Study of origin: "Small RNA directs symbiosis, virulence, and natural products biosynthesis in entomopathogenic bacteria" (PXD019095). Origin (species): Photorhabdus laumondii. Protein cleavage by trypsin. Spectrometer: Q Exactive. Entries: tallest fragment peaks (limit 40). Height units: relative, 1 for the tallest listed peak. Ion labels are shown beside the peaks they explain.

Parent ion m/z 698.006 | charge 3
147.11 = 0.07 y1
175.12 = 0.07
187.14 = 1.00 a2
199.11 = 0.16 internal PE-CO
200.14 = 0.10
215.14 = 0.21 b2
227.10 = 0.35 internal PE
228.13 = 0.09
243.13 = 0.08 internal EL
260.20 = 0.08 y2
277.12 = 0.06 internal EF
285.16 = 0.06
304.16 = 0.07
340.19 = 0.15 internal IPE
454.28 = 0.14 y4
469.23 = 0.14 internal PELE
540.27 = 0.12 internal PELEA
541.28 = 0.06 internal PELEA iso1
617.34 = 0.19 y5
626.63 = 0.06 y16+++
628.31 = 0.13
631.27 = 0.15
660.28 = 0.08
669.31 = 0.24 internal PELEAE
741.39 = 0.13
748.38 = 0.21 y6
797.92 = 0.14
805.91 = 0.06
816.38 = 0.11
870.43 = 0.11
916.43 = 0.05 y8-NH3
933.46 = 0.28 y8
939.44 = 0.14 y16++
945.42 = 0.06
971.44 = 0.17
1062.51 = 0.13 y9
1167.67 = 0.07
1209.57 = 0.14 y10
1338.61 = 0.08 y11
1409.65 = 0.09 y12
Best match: TIPELEAEFEGQMYGHLK - firm, 99%
PTMs: none | Calculated mass: 2090.9983 Da | Matched intensity: 73% | Backbone bonds with an ion: 11 of 17 | Taxon: Photorhabdus laumondii | Observed mass: 2090.996 Da